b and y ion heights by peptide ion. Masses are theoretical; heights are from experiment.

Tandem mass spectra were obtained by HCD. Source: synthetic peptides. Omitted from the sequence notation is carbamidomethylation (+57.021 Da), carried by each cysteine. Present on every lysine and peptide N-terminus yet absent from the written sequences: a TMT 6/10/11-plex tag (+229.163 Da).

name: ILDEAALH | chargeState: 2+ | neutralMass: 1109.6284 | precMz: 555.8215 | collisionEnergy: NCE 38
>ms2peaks
156.077[100] [y1]; 269.161[15] [y2]
340.198[3] [y3]; 343.254[12] [b1]
411.235[1] [y4]; 456.338[6] [b2]
540.278[1] [y5]; 571.365[21] [b3]
700.408[28] [b4]; 771.445[45] [b5]
842.482[54] [b6]; 955.566[9] [b7]
$$$$

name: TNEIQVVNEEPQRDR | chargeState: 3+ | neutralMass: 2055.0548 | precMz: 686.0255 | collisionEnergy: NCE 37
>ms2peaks
175.119[90] [y1]; 223.627[2] [y3^2]
290.146[10] [y2]; 331.218[10] [b1]
336.183[82] [y5^2]; 400.704[33] [y6^2]
445.261[13] [b2]; 465.225[6] [y7^2]
522.247[7] [y8^2]; 571.781[8] [y9^2]
574.306[100] [y4]; 621.315[6] [y10^2]
671.358[31] [y5]; 685.345[15] [y11^2]
687.387[64] [b4]; 741.885[15] [y12^2]
800.401[5] [y6]; 806.408[4] [y13^2]
815.446[71] [b5]; 863.429[10] [y14^2]
883.965[2] [b13^2]; 914.514[35] [b6]
929.444[2] [y7]; 941.479[39] [b14^2]
1013.583[9] [b7]; 1043.486[5] [y8]
1127.626[4] [b8]; 1142.555[3] [y9]
1256.668[4] [b9]; 1385.711[3] [b10]
$$$$

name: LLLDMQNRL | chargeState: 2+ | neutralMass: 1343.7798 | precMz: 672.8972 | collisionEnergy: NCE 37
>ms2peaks
288.203[4] [y2]; 343.254[51] [b1]
402.246[3] [y3]; 456.338[33] [b2]
530.305[3] [y4]; 569.422[19] [b3]
607.350[10] [b8^2]; 661.345[81] [y5]
684.449[100] [b4]; 776.372[15] [y6]
815.490[19] [b5]; 889.456[23] [y7]
943.548[10] [b6]; 1002.540[25] [y8]
1057.591[6] [b7]
$$$$

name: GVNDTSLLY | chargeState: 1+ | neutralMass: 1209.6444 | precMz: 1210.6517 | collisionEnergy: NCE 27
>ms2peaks
287.192[2] [b1]; 386.260[7] [b2]
500.303[6] [b3]; 615.330[39] [b4]
716.378[16] [b5]; 803.410[28] [b6]
916.494[69] [b7]; 1029.578[100] [b8]
$$$$

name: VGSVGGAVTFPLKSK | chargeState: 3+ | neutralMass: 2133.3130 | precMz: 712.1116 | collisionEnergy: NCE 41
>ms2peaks
329.239[78] [b1]; 376.276[50] [y1]
386.260[40] [b2]; 410.786[15] [y3^2]
463.308[69] [y2]; 467.328[5] [y4^2]
473.292[70] [b3]; 515.855[100] [y5^2]
572.361[28] [b4]; 589.389[22] [y6^2]
629.382[20] [b5]; 639.913[10] [y7^2]
686.403[67] [b6]; 689.447[6] [y8^2]
724.966[2] [y9^2]; 753.476[3] [y10^2]
757.441[92] [b7]; 781.987[7] [y11^2]
820.566[22] [y3]; 831.521[2] [y12^2]
836.514[7] [b13^2]; 856.509[38] [b8]
875.037[2] [y13^2]; 880.030[1] [b14^2]
903.548[7] [y14^2]; 933.650[10] [y4]
957.557[25] [b9]; 1030.703[57] [y5]
1104.625[8] [b10]; 1177.771[6] [y6]
$$$$

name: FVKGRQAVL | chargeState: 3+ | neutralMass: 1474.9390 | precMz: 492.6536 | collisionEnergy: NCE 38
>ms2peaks
132.102[50] [y1]; 231.170[36] [y2]
377.239[61] [b1]; 417.286[79] [b3^2]
430.266[4] [y4]; 445.797[46] [b4^2]
476.307[21] [b2]; 500.827[29] [y7^2]
523.847[100] [b5^2]; 550.361[50] [y8^2]
586.367[7] [y5]; 587.877[7] [b6^2]
623.395[21] [b7^2]; 643.389[21] [y6]
672.929[7] [b8^2]
$$$$

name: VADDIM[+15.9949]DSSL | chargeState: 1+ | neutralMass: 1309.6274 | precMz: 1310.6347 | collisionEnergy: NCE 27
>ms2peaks
329.239[32] [b1]; 400.276[22] [b2]
515.303[80] [b3]; 568.228[3] [y5]
630.330[100] [b4]; 681.312[2] [y6]
743.414[64] [b5]; 890.449[22] [b6]
982.403[5] [y9]; 1005.476[81] [b7]
1092.508[23] [b8]; 1179.540[22] [b9]
$$$$

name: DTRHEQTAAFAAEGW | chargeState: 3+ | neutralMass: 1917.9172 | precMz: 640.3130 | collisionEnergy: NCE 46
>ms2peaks
205.097[70] [y1]; 262.119[48] [y2]
301.677[4] [b3^2]; 345.197[29] [b1]
370.206[7] [b4^2]; 434.727[22] [b5^2]
446.245[2] [b2]; 498.757[23] [b6^2]
549.281[53] [b7^2]; 584.799[100] [b8^2]
602.346[7] [b3]; 620.318[90] [b9^2]
693.852[21] [b10^2]; 729.370[5] [b11^2]
739.405[1] [b4]; 868.447[3] [b5]
1168.591[1] [b8]; 1239.628[2] [b9]
$$$$

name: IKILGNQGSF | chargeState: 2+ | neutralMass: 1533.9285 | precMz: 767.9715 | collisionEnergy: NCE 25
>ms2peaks
166.086[3] [y1]; 253.118[3] [y2]
310.140[1] [y3]; 343.254[12] [b1]
438.198[6] [y4]; 492.355[5] [b5^2]
549.376[12] [b6^2]; 552.241[2] [y5]
609.263[7] [y6]; 613.405[73] [b7^2]
641.916[54] [b8^2]; 685.432[100] [b9^2]
700.512[5] [b2]; 722.347[5] [y7]
813.596[7] [b3]; 835.431[2] [y8]
926.680[8] [b4]; 983.702[2] [b5]
1097.745[3] [b6]; 1192.689[4] [y9]
$$$$

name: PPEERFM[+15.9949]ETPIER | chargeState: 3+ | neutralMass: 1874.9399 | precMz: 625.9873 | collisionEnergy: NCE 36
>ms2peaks
175.119[100] [y1]; 257.653[5] [y4^2]
304.162[6] [y2]; 327.223[5] [b1]
417.246[1] [y3]; 419.735[26] [b5^2]
493.269[4] [b6^2]; 514.298[45] [y4]
553.318[72] [b3]; 566.787[5] [b7^2]
597.800[8] [y9^2]; 615.346[34] [y5]
631.308[21] [b8^2]; 662.322[34] [y10^2]
681.832[18] [b9^2]; 682.361[32] [b4]
730.358[2] [b10^2]; 744.389[25] [y6]
775.369[7] [y12^2]; 786.900[11] [b11^2]
851.421[23] [b12^2]; 891.424[6] [y7]
1038.492[3] [y8]
$$$$

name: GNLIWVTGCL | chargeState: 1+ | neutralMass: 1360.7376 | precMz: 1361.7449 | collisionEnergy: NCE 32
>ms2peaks
287.192[4] [b1]; 292.133[2] [y2]
349.154[1] [y3]; 401.235[16] [b2]
450.202[2] [y4]; 514.319[57] [b3]
549.270[1] [y5]; 627.403[100] [b4]
735.349[2] [y6]; 813.482[70] [b5]
912.550[41] [b6]; 1013.598[13] [b7]
1070.620[7] [b8]; 1230.650[5] [b9]
$$$$

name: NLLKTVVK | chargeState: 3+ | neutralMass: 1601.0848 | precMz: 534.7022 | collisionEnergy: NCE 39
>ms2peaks
344.213[98] [b1]; 376.276[100] [y1]
457.297[64] [b2]; 464.323[83] [b4^2]
475.344[93] [y2]; 514.847[78] [b5^2]
516.863[55] [y5^2]; 564.381[76] [b6^2]
570.381[32] [b3]; 573.405[51] [y6^2]
574.413[33] [y3]; 613.915[37] [b7^2]
629.947[36] [y7^2]; 675.460[39] [y4]
927.639[3] [b4]; 1028.687[2] [b5]
1032.718[2] [y5]
$$$$

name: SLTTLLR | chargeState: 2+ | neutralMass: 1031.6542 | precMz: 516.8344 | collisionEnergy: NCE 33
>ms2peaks
175.119[100] [y1]; 632.382[50] [b4]
745.466[62] [b5]; 858.550[25] [b6]
$$$$

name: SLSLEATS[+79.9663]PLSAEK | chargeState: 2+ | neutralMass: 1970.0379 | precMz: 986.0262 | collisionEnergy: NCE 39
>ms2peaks
317.202[55] [b1]; 376.276[100] [y1]
430.286[38] [b2]; 505.318[27] [y2]
517.318[64] [b3]; 576.355[24] [y3]
630.402[29] [b4]; 663.387[31] [y4]
759.445[61] [b5]; 776.472[5] [y5]
830.482[30] [b6]; 873.524[43] [y6]
931.530[8] [b7]
$$$$